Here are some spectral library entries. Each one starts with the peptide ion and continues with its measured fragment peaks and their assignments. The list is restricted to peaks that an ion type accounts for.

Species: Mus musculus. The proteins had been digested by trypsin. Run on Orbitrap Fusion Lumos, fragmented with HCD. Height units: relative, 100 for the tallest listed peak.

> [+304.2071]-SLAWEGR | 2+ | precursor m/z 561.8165
102.055 6 imm. E
157.108 5 y1-H2O
158.092 17 y1-NH3
159.092 16 imm. W
175.119 42 y1
215.114 9 y2-NH3
232.141 100 y2
305.214 20 whole tag
392.247 18 b1
505.331 14 b2
530.236 6 y4-NH3
552.808 7 p-H2O²⁺
576.368 71 b3
601.278 6 y5-NH3
731.382 9 y6
891.490 29 b5
Estimated confidence: 98%

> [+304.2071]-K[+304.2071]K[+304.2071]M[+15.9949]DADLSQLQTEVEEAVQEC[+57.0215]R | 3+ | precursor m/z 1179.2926
175.119 45 y1
305.215 44 whole tag
335.150 100 y2
464.190 37 y3
592.249 53 y4
716.447 36 b4²⁺
762.355 76 y6
809.481 37 b6²⁺
809.977 44 b6²⁺ isotope
891.397 66 y7
1020.440 76 y8
1119.509 52 y9
1349.598 58 y11
1350.604 89 y11 isotope
1477.657 53 y12
Estimated confidence: 99%

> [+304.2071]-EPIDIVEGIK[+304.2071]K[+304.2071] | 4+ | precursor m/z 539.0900
201.123 10 internal-ID-CO
229.118 7 internal-ID
305.214 8 whole tag
326.171 9 internal-PID
434.257 41 b1
442.314 21 y2²⁺
451.319 17 y1
498.856 8 y3²⁺
527.367 51 y4²⁺
531.310 11 b2
582.883 9 y5-H2O²⁺
591.889 48 y5²⁺
641.424 15 y6²⁺
644.394 8 b3
755.482 4 y8²⁺
759.421 100 b4
872.506 30 b5
Estimated confidence: 99%

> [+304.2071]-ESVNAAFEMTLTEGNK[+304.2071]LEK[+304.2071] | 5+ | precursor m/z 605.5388
102.055 13 imm. E
120.081 61 imm. F
187.144 15 internal-TL-CO
191.118 12 internal-AF-CO
215.140 18 internal-TL
219.113 10 internal-AF
233.096 12 internal-MT
249.123 15 internal-FE-CO
277.119 39 internal-FE
305.215 51 whole tag
434.258 31 b1
451.320 94 y1
503.280 39 b2-H2O
521.290 100 b2
547.352 11 internal-NK[+304.2071]
562.354 26 y2-H2O
563.378 16 y4²⁺
580.363 89 y2
592.364 15 a3
620.356 70 b3
620.403 9 y5²⁺
620.899 9 y5²⁺ isotope
648.910 54 y6²⁺
693.447 47 y3
713.432 25 y7²⁺
734.401 72 b4
755.445 11 y8-NH3²⁺
763.957 51 y8²⁺
805.438 27 b5
820.495 20 y9²⁺
859.453 18 b6-NH3
871.022 14 y10²⁺
876.475 59 b6
936.544 11 y11²⁺
Estimated confidence: 99%